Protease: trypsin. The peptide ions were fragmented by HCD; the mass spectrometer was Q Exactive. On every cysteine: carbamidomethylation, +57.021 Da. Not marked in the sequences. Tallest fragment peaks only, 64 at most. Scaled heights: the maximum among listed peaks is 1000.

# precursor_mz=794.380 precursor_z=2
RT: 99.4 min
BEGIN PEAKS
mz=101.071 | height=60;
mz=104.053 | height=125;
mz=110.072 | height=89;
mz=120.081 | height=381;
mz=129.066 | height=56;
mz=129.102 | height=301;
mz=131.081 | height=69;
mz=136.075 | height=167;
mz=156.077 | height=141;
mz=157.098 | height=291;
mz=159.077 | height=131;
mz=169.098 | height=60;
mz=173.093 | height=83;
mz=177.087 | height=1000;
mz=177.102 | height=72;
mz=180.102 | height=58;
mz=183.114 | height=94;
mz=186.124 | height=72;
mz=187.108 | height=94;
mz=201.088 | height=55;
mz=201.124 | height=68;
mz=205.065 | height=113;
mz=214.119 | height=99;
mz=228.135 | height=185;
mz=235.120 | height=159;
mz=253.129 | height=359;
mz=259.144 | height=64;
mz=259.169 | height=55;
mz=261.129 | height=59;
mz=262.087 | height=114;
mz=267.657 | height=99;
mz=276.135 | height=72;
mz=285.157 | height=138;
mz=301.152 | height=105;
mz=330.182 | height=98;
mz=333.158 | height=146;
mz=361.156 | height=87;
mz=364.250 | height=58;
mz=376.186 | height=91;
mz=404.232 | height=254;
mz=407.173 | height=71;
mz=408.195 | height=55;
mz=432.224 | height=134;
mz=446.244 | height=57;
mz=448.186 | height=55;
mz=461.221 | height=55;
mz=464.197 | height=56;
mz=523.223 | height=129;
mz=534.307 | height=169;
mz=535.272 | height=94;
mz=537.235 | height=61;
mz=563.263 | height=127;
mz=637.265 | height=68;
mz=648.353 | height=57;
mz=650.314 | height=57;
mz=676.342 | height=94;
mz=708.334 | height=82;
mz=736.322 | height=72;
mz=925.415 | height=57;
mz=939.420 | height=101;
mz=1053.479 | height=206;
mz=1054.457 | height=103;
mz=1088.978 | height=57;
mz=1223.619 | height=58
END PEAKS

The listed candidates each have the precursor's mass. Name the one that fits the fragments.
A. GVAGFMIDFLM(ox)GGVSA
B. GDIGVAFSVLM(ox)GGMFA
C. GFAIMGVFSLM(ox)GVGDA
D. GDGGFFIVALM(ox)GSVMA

(A)
Matching the b and y ions to the spectrum gives 9 for A, 0 for B, 2 for C and 0 for D.

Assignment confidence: almost certain
Fragment ions:
Imm-M: 104.053
Imm-F: 120.081
a2: 129.102
b2: 157.098
y2-H2O: 159.077
y2: 177.087
internal-GGV: 214.119
b3: 228.135
internal-M(ox)GG: 262.087
internal-AGF: 276.135
b4: 285.157
internal-GGVS: 301.152
internal-M(ox)GGV: 361.156
internal-IDF: 376.186
a5: 404.232
internal-AGFM: 407.173
internal-FLM(ox): 408.195
b5: 432.224
internal-DFLM(ox): 523.223
a6: 535.272
y6: 537.235
b6: 563.263
a7: 648.353
y7: 650.314
b7: 676.342